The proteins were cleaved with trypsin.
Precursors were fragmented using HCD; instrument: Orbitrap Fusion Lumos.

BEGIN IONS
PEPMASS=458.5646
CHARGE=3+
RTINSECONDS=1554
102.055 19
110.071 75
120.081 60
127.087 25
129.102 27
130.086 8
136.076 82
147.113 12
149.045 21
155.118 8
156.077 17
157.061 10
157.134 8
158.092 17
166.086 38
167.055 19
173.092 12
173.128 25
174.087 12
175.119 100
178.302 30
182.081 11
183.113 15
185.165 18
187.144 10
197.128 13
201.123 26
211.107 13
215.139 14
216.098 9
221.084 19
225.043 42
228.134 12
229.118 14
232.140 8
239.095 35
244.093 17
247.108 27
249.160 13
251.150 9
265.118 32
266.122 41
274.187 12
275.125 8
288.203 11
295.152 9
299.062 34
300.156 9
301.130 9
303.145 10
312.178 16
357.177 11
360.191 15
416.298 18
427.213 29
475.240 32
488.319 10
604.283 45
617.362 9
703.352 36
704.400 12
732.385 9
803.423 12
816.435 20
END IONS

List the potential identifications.
* NSLNELVEYHR (confidence 95%)

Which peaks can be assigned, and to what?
[(175.119, "y1"), (136.076, "Y immonium"), (110.071, "H immonium"), (604.283, "y4"), (703.352, "y5"), (475.240, "y3"), (816.435, "y6"), (102.055, "E immonium"), (158.092, "y1-NH3"), (312.178, "y2"), (174.087, "a2"), (357.177, "int(LNE)"), (295.152, "y2-NH3")]

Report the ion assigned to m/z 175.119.
You are looking at y1 at m/z 175.119, which corresponds to the last residue (R), charge 1+.